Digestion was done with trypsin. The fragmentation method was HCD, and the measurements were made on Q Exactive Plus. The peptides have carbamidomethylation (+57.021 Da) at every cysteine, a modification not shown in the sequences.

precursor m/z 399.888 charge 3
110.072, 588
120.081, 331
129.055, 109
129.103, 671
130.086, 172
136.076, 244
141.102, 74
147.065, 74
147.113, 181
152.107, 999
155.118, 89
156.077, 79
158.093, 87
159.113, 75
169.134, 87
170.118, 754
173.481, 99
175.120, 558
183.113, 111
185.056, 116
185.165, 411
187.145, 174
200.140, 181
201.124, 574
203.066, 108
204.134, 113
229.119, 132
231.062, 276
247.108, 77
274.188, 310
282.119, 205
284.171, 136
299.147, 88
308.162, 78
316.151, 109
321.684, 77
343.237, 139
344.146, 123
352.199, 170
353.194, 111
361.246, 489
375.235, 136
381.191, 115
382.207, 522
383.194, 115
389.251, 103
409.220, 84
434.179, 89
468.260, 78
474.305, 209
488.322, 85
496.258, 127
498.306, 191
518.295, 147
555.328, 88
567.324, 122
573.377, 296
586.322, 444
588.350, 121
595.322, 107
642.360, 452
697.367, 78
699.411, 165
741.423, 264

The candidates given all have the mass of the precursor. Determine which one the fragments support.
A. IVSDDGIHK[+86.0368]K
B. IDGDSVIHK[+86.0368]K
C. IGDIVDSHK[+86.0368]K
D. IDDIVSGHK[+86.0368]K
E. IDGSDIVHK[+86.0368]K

D, sequence IDDIVSGHK[+86.0368]K.

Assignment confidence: highly likely
Annotated peaks: 110.072 = imm. H, 129.103 = y(1)-H2O, 130.086 = y(1)-NH3, 147.113 = y(1), 201.124 = a(2), 229.119 = b(2), 282.119 = internal SGH, 316.151 = a(3), 321.684 = y(5)++, 343.237 = y(2)-H2O, 344.146 = b(3), 361.246 = y(2), 381.191 = internal VSGH, 409.220 = internal GHK[+86.0368], 498.306 = y(3), 555.328 = y(4), 642.360 = y(5), 741.423 = y(6)